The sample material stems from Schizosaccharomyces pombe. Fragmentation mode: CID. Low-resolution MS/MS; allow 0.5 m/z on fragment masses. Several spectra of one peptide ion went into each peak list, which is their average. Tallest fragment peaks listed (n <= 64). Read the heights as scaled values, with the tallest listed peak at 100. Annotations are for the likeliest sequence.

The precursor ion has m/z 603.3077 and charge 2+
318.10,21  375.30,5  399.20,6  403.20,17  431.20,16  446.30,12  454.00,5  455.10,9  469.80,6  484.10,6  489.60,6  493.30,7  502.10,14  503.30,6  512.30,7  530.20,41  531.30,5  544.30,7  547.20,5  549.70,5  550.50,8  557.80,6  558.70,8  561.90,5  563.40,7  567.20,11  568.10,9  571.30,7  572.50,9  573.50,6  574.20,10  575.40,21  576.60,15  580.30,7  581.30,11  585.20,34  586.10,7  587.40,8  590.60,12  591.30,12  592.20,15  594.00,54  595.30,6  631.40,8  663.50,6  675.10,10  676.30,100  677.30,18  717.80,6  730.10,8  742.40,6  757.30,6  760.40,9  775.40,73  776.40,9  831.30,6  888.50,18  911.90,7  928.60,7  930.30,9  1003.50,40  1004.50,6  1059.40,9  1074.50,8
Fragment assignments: 375.30 -> y(3) +VEK, 446.30 -> y(4) +A, 575.40 -> y(5) +E, 676.30 -> y(6) +T, 775.40 -> y(7) +V, 888.50 -> y(8) +L, 1003.50 -> y(9) +D, 1074.50 -> y(10) +A, 318.10 -> b(3) +MAD, 431.20 -> b(4) +L, 530.20 -> b(5) +V, 631.40 -> b(6) +T, 760.40 -> b(7) +E, 831.30 -> b(8) +A, 930.30 -> b(9) +V, 1059.40 -> b(10) +E, 757.30 -> y(7)-18, 512.30 -> b(5)-18, 742.40 -> b(7)-18, 403.20 -> a(4), 594.00 -> parent-18^2, 531.30 -> b(5)+i, 677.30 -> y(6)+i, 776.40 -> y(7)+i, 1004.50 -> y(9)+i
Possible identities: {"MADLVTEAVEK": 0.99}
Molecular formula: C51H88N12O19S
Share of listed intensity explained: 60%
Bonds covered: 10 of 10
Protein: Heat shock protein 70 homolog C57A7.12 (SPAC57A7.12, P87142)
Protein positions: 337-347